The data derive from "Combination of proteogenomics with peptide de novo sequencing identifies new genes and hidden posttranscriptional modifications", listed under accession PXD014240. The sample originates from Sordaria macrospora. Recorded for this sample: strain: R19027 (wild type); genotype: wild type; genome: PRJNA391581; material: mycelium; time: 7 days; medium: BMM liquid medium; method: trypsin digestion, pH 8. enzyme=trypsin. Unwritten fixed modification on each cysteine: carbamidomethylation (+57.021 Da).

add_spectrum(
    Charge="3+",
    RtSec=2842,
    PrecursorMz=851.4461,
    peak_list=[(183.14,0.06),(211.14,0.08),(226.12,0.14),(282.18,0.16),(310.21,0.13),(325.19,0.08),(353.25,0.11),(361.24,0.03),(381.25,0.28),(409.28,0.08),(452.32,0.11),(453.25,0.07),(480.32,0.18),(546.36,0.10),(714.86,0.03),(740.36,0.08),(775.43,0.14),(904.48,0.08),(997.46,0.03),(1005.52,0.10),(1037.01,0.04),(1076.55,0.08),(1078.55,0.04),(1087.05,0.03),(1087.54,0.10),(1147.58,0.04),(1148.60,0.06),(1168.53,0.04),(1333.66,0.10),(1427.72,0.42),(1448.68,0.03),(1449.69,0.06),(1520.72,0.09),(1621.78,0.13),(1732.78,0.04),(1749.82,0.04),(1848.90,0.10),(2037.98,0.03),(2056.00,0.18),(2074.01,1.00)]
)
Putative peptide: APIVVPQVQTADGEAATEGGDGKLTK 90%
Modifications: none; Chemical formula: C109H182N30O40; Calculated monoisotopic mass: 2551.3130 Da; Mass error: +1.4 ppm; Matched intensity: 47%; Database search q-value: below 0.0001; Residues whose order the peaks leave open: A1-I3, P6-A11, G13-E14, G19-D21, G22-K23, L24-K26
Annotation:
282.18: b3
310.21: internal PIV
325.19: internal VPQ
353.25: a4
361.24: y3
381.25: b4
409.28: internal PIVV
452.32: a5
453.25: internal PQVQ
480.32: b5
546.36: y5
775.43: y8
904.48: y9
1005.52: y10
1037.01: y21++
1076.55: y11
1087.54: b23-H2O++
1147.58: y12
1333.66: y14
1448.68: y15
2056.00: y21-NH3